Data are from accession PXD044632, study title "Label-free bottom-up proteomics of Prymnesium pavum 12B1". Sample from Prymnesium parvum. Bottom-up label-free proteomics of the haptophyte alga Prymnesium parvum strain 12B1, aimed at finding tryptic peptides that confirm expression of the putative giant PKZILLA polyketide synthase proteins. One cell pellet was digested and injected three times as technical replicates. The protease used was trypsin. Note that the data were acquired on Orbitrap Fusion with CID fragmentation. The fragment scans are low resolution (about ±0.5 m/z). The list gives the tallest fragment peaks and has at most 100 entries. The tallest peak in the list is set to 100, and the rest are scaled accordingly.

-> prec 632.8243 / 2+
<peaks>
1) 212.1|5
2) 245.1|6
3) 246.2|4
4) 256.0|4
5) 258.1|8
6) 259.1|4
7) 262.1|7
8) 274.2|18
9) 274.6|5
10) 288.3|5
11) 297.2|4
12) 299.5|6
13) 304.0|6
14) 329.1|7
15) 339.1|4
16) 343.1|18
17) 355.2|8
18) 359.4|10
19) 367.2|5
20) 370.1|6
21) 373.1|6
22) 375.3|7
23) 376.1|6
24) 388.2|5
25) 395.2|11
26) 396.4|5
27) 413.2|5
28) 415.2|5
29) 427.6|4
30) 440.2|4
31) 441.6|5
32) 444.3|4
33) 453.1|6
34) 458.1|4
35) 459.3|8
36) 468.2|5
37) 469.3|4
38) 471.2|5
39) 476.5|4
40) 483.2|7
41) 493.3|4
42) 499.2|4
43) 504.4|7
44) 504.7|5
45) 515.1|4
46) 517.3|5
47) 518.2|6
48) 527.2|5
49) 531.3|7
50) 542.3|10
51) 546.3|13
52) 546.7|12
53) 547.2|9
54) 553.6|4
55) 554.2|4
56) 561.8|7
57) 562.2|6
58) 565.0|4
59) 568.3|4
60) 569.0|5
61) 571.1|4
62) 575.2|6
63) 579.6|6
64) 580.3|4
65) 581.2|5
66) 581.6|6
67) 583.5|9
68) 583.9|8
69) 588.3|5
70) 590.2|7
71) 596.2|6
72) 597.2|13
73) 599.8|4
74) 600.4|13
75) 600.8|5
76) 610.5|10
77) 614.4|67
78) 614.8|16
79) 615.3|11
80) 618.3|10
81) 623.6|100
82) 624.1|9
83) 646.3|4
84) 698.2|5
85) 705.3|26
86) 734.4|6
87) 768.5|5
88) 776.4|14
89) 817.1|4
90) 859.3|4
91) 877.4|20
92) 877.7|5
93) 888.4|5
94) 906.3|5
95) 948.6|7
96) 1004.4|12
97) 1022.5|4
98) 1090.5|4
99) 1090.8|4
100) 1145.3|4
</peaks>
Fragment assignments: 288.3 y2 +IR, 359.4 y3 +A, 531.3 y5 +TA, 618.3 y6 +S, 705.3 y7 +S, 776.4 y8 +A, 877.4 y9 +T, 597.2 y13²⁺, 388.2 b5, 734.4 b9, 1090.5 b13, 413.2 y4-NH3, 600.4 y6-H2O, 212.1 b3-H2O, 370.1 b5-H2O, 471.2 b6-H2O, 542.3 b7-H2O, 888.4 b11-H2O, 623.6 p-H2O²⁺
Suggested sequence: ASASATASSTAAIR 0.99
Modified residues: none
Calculated mass: 1263.6419 Da
Mass error: -6.2 ppm
Explained intensity: 32%
Backbone bonds with an ion: 9 of 13
Source protein: UDENN domain-containing protein (AB1Y20_005814, A0AB34J2P7)
Location: 405-418
Protein's organism: Prymnesium parvum
Observed mass: 1263.634 Da
Residues whose order the peaks leave open: S2-A5, T10-A11